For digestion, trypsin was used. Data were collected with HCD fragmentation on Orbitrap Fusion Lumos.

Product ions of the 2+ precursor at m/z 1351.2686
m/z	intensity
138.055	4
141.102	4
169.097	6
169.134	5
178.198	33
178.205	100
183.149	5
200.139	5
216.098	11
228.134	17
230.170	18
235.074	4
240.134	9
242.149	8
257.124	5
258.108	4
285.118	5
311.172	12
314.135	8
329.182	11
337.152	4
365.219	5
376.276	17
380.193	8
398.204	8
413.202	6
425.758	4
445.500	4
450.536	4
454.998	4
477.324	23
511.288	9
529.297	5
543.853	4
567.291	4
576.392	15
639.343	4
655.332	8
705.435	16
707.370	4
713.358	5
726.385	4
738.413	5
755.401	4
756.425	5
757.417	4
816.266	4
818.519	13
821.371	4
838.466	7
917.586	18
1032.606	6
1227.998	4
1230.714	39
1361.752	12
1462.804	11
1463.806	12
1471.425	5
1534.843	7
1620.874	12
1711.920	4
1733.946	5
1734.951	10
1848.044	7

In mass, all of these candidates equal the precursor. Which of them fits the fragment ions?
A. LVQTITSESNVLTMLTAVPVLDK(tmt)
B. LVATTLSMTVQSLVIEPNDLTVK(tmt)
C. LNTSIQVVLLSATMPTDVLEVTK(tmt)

C. Matches (b and y ions) = 1 for A, 2 for B and 16 for C.

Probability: 99%
Fragment ions:
200.139 → a2
216.098 → internal-NT
228.134 → b2
230.170 → cleaved tag
242.149 → internal-IQ
311.172 → b3-H2O
314.135 → internal-PTD
329.182 → b3
376.276 → y1
398.204 → b4-H2O
413.202 → internal-PTDV
477.324 → y2
511.288 → b5-H2O
529.297 → b5
576.392 → y3
639.343 → b6-H2O
655.332 → internal-PTDVLE
705.435 → y4
738.413 → b7-H2O
756.425 → b7
818.519 → y5
838.466 → b8-NH3
917.586 → y6
1032.606 → y7
1230.714 → y9
1361.752 → y10
1462.804 → y11
1463.806 → y11 13C
1620.874 → y13
1733.946 → y14
1734.951 → y14 13C